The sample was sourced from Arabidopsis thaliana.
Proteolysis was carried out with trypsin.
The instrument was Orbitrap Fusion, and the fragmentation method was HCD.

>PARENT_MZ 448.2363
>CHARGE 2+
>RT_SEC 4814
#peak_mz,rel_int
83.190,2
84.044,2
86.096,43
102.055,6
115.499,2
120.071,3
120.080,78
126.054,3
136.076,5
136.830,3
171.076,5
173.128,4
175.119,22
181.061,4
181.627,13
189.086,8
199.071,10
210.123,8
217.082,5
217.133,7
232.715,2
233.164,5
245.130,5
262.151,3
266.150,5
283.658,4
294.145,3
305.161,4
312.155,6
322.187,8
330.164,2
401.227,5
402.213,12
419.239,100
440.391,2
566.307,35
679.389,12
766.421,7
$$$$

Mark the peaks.
84.044	immonium E-H2O
86.096	immonium L/I
102.055	a1
120.080	immonium F
175.119	y1
189.086	a2
199.071	b2-H2O
217.082	b2
217.133	int(FP-CO)
245.130	int(FP)
283.658	y4(2+)
305.161	y2-NH3
312.155	b3-H2O
322.187	y2
330.164	b3
401.227	y3-H2O
402.213	y3-NH3
419.239	y3
566.307	y4
679.389	y5
766.421	y6

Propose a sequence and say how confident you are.
ESLFPFR
Chance of being right: 99%
Not ruled out: none

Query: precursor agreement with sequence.
The theoretical m/z is 448.2373, which gives an error of -2.1 ppm.